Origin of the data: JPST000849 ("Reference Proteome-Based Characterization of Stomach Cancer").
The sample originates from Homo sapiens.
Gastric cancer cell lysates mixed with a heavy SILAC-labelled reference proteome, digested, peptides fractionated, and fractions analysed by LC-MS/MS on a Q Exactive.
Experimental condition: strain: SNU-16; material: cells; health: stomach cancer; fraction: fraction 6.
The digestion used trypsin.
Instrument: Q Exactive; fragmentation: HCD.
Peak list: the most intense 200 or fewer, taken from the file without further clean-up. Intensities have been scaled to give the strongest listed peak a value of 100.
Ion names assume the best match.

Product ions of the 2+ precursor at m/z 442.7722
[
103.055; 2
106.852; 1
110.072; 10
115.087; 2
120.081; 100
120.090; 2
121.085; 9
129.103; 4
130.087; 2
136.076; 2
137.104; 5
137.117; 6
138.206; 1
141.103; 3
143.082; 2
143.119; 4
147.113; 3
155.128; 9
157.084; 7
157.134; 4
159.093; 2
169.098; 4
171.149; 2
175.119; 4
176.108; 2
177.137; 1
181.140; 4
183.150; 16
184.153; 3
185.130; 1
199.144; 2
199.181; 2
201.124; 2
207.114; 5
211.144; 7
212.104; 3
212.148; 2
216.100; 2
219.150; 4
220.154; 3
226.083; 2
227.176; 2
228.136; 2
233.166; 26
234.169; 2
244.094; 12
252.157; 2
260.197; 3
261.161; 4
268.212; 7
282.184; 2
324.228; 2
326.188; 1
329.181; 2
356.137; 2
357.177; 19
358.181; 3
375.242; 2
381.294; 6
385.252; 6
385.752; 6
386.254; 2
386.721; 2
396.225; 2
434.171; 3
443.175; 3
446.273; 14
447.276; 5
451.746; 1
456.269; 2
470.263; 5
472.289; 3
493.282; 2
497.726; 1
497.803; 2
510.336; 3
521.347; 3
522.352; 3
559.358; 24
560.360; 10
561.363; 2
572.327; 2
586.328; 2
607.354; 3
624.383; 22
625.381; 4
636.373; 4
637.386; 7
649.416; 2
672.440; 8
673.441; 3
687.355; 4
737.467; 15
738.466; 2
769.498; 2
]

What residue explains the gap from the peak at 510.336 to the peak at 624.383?
Here the gap is 114.047, a match for asparagine (N) with its residue mass of 114.043.

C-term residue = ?
Residue: lysine (K).

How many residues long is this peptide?
7 residues in total.

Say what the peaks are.
120.08 imm. F, 121.09 imm. F iso1, 137.12 y1-H2O, 155.13 y1, 199.18 internal LI-CO, 216.10 internal NE-CO, 226.08 internal NE-H2O, 227.18 internal LI, 228.14 internal LN, 233.17 a2, 234.17 a2 iso1, 244.09 internal NE, 261.16 b2, 268.21 y2, 357.18 internal LNE, 358.18 internal LNE iso1, 381.29 y3, 470.26 internal LNEL, 510.34 y4, 607.35 y5-NH3, 624.38 y5, 625.38 y5 iso1, 737.47 y6, 738.47 y6 iso1

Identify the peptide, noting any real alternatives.
#1 FLNELIK(+8) 90%
#2 FLNELLK(+8) 10%

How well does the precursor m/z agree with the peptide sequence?
The mass error is +4.5 ppm, as the calculated m/z is 442.7702.

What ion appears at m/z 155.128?
m/z 155.128, ion y1, the last residue (K), charge 1+.

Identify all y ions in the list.
y1, y2, y3, y4, y5 and y6.